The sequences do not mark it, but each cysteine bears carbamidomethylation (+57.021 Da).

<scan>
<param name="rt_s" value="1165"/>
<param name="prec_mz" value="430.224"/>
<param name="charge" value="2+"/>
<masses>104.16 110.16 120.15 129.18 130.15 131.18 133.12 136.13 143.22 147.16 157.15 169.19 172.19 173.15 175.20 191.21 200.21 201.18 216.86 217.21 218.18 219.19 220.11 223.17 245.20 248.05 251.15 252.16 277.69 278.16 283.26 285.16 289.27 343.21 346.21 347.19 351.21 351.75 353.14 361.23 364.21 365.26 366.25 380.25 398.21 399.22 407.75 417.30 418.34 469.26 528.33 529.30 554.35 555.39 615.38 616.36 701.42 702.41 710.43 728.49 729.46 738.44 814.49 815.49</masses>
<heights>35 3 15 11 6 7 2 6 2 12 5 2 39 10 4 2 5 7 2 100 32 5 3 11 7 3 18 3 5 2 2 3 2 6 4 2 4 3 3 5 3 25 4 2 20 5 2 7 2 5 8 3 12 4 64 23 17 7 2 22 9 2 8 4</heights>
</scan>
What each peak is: y1 +K at 147.16, y3 +FA at 365.26, y4 +Y at 528.33, y5 +S at 615.38, y6 +I at 728.49, b2 +MI at 245.20, y1-18 at 129.18, y2-18 at 200.21, y2-17 at 201.18, y6-18 at 710.43, a2 at 217.21, immonium F at 120.15, immonium Y at 136.13, y3 isotope at 366.25, y4 isotope at 529.30, y5 isotope at 616.36, y6 isotope at 729.46
Peptide call: MISYFAK [99%]
Matched intensity: 49% | Bond coverage: 5 of 6 | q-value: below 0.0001 | Protein's organism: Nitrosopumilus maritimus | Order taken from the database: F5-A6

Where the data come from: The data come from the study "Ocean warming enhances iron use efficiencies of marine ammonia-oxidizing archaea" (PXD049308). Derived from Nitrosopumilus maritimus SCM1. The sample: strain: SCM1; material: whole cells; medium: trace metal clean medium with 1 mM ammonia. The protein sample was treated with trypsin for digestion. For these measurements the instrument was Orbitrap Fusion. Fragment tolerance: 0.5 m/z.